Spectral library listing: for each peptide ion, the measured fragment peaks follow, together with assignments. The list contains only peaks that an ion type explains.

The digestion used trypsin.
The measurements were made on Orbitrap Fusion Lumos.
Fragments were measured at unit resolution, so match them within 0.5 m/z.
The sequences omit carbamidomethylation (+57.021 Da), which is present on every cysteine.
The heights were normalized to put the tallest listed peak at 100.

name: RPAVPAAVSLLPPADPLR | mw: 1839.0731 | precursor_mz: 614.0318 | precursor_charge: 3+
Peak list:
765.38 (100) y7
385.24 (52) y3
416.33 (42) b9-H2O^2+
831.45 (39) b9-H2O
383.31 (34) y7^2+
663.38 (29) b7
668.33 (22) y6
849.49 (21) b9
592.28 (15) b6
332.24 (14) b7^2+
766.37 (12) y7 isotope
334.77 (11) y6^2+
425.32 (10) b9^2+
878.45 (10) y8
962.55 (7) b10
424.26 (7) b4
129.07 (6) a1
734.45 (6) a8
481.91 (6) b10^2+
175.03 (5) y1
879.42 (5) y8 isotope
762.38 (5) b8
832.31 (3) b9-H2O isotope
664.47 (3) b7 isotope
Probability correct: 99%

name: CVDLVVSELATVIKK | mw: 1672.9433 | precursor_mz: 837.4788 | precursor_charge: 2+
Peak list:
375.16 (100) b3
232.14 (83) a2
260.17 (42) b2
488.17 (38) b4
460.14 (31) a4
388.32 (19) y3
129.13 (13) y1-H2O
587.32 (12) b5
275.18 (11) y2
Probability correct: 99%

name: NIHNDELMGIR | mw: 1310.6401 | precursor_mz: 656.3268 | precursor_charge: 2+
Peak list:
542.79 (100) y9^2+
110.20 (59) imm. H
947.41 (46) y8
200.22 (43) a2
833.40 (30) y7
175.20 (26) y1
718.40 (21) y6
365.19 (20) b3
347.20 (13) b3-H2O
599.32 (13) y10^2+
345.23 (12) y3
589.50 (11) y5
476.28 (7) y4
158.13 (4) y1-NH3
930.39 (4) y8-NH3
1084.47 (4) y9
723.25 (3) b6
Probability correct: 99%